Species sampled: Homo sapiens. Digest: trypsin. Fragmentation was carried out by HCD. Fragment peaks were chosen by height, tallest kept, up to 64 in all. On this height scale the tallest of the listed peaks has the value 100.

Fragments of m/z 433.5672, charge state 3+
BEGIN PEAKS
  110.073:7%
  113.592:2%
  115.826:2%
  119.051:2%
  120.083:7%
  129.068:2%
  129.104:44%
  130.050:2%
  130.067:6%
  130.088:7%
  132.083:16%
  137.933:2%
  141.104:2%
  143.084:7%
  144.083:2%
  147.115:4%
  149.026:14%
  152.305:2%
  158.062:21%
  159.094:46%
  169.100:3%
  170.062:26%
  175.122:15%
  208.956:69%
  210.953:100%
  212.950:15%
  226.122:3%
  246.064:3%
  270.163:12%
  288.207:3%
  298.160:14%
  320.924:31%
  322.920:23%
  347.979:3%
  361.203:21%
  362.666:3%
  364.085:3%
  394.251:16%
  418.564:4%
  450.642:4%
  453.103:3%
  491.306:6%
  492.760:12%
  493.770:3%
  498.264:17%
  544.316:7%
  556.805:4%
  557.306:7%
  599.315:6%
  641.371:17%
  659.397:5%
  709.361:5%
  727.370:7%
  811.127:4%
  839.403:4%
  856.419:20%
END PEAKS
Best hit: WKKEQTHWR, 99%
Calculated mass: 1297.6680 Da; Organism: Homo sapiens; Observed mass: 1297.680 Da; Stretches of unproven order: none
Marked peaks:
ion	m/z
immonium W	159.094
y2	361.203
y6	856.419
y3	498.264
y1	175.122
b2-NH3	298.160
y7^2	492.760
immonium H	110.073
y5	727.370
y4	599.315
y5-H2O	709.361
y8^2	556.805